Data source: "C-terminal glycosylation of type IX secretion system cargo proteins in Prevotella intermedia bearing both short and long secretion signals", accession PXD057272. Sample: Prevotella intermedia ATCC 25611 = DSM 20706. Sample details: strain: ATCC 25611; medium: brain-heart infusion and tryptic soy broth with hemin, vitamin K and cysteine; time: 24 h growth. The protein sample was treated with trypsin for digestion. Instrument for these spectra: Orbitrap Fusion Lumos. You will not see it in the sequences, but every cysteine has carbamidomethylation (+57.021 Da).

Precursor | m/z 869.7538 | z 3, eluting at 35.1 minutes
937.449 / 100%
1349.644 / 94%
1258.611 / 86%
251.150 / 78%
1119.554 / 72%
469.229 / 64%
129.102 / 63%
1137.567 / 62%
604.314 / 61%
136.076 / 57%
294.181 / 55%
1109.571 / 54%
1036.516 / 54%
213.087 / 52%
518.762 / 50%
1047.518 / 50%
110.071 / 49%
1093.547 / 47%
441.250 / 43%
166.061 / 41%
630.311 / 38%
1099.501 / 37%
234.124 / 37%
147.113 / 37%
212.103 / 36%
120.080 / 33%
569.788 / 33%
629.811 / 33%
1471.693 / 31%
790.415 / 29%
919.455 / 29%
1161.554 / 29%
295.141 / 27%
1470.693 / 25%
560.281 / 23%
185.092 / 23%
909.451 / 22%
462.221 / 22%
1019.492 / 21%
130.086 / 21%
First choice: IHNTRGEEVTPDPNGAESVYFFK - 99%
PTMs: none; Molecular formula: C116H171N31O38; Calculated mass: 2606.2401 Da; Precursor error: -0.2 ppm; Observed mass: 2606.240 Da
Peak annotations: 110.071 immonium H; 120.080 immonium F; 129.102 y1-H2O; 130.086 y1-NH3; 136.076 immonium Y; 147.113 y1; 185.092 internal PD-CO; 212.103 internal PN; 213.087 internal PD; 251.150 b2; 294.181 y2; 441.250 y3; 469.229 b8²⁺; 518.762 b9²⁺; 560.281 b10-H2O²⁺; 604.314 y4; 629.811 y11²⁺; 630.311 y11²⁺ M+1; 790.415 y6; 909.451 a8; 919.455 y7; 937.449 b8; 1019.492 b9-NH3; 1036.516 b9; 1047.518 y9; 1109.571 a10; 1119.554 b10-H2O; 1137.567 b10; 1161.554 y10; 1258.611 y11; 1349.644 b12; 1470.693 y13; 1471.693 y13 M+1